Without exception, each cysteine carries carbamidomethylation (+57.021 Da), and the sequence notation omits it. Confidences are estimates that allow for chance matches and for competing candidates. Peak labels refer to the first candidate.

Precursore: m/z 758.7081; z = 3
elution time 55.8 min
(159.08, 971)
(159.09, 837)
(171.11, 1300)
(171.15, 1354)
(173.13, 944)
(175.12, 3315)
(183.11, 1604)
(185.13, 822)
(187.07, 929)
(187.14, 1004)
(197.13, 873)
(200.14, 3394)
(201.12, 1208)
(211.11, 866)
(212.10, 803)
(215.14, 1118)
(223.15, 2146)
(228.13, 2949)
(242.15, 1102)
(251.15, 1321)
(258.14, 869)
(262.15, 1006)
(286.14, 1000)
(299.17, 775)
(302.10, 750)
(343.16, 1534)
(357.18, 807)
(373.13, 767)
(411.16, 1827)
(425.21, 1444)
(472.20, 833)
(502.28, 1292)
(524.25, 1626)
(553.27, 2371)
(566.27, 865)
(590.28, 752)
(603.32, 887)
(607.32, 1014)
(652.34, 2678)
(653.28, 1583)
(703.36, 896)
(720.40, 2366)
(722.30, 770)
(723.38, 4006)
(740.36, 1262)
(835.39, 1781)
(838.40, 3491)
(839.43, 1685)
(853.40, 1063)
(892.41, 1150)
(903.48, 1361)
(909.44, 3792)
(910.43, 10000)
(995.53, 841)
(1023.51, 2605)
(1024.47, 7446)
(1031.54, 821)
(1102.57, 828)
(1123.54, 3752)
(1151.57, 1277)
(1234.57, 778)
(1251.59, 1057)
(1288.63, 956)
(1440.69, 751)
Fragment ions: {"159.08": "int. SA", "171.11": "int. LG", "173.13": "int. SL-CO", "175.12": "y1+", "183.11": "int. SL-H2O", "187.07": "int. DA", "201.12": "int. SL", "223.15": "int. HL-CO", "242.15": "int. IQ", "251.15": "int. HL", "258.14": "int. SLG", "262.15": "y2+", "286.14": "int. VDA", "299.17": "int. GIQ", "302.10": "int. DAD", "357.18": "int. ADAV", "373.13": "int. DADA", "411.16": "b4+", "425.21": "y3+", "524.25": "b5+", "553.27": "y4+", "652.34": "y5+", "653.28": "b6+", "722.30": "b7-H2O+", "723.38": "y6+", "835.39": "b8-H2O+", "838.40": "y7+", "853.40": "b8+", "892.41": "b9-H2O+", "909.44": "y8+", "910.43": "b9+", "1023.51": "b10+", "1024.47": "y9+", "1123.54": "y10+", "1151.57": "b11+", "1234.57": "y11-NH3+", "1251.59": "y11+"}
First choice: DSAHLESLGIQVDADAVQYSR (99%)
Modifications: none; Mass error: +4.4 ppm; Intensity explained: 70%; Backbone bonds with an ion: 16 of 20; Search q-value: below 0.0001; From protein: FAD/NAD(P)-binding domain-containing protein (PTTT1_LOCUS20566, A0A8J9TKW6); Organism: Phaeodactylum tricornutum; Precursor neutral mass: 2273.102 Da
Likely co-fragmented peptide: NLDAAQSILDAADAK [z=2] - b2+ 228.13, b3+ 343.16, y6+ 590.28, y7+ 703.36, y9+ 903.48, y11+ 1102.57, y13+ 1288.63

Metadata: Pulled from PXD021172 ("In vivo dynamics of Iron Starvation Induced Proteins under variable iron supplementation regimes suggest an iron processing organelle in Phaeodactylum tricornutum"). The sample was sourced from Phaeodactylum tricornutum. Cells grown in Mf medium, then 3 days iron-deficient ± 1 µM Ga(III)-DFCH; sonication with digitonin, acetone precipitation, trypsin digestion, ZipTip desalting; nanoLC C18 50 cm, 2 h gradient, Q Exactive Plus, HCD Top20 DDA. The enzyme used for digestion was trypsin. Tandem mass spectra were obtained on Q Exactive Plus.